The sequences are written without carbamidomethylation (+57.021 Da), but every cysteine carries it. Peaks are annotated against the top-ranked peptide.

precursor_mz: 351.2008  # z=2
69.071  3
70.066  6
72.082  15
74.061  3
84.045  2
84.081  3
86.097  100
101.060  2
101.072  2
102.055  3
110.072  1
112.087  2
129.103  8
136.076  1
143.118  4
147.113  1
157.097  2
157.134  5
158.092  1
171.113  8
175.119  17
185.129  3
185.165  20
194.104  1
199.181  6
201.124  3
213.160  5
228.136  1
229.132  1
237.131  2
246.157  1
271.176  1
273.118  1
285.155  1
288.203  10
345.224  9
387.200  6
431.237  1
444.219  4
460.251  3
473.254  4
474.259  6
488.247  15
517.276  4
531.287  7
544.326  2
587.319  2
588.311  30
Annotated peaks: 72.082 [imm. V], 86.097 [imm. L/I], 112.087 [imm. R-NH3], 143.118 [a2], 158.092 [y1-NH3], 171.113 [b2], 175.119 [y1], 229.132 [y2-NH3], 246.157 [y2], 345.224 [y3], 460.251 [y4], 531.287 [y5], 588.311 [y6]
First choice: IGADVAR
Match probability: 0.99
Modifications: none
Monoisotopic mass: 700.3868 Da
Precursor error: +0.4 ppm
Bonds covered: 6 of 6
Precursor neutral mass: 700.387 Da
Order taken from the database: none

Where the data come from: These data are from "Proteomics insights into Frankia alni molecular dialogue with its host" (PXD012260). Organism(s): Frankia alni ACN14a. Proteins were digested with trypsin. Mass spectrometer: Q Exactive.